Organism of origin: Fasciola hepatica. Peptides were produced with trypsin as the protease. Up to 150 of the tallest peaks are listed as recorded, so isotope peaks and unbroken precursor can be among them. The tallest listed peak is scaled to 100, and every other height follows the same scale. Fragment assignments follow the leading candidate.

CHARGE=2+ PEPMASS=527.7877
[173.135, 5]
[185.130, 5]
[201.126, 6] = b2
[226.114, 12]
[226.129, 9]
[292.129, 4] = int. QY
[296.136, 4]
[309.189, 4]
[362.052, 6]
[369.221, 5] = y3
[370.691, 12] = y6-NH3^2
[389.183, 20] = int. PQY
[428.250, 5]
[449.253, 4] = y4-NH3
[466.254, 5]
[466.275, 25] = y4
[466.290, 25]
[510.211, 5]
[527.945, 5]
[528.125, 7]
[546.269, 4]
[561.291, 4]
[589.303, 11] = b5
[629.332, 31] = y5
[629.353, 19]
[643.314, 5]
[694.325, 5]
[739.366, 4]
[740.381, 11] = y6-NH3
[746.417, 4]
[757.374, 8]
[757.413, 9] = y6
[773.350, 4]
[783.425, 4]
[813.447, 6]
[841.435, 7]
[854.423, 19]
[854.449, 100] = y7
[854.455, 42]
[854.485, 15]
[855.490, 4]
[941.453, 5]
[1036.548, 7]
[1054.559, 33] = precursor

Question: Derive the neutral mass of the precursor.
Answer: 1053.561 Da, which is the difference m/z − 1.00728 multiplied by 2.

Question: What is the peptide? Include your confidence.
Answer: {"TVPQYPPPR": "almost certain, 99%"}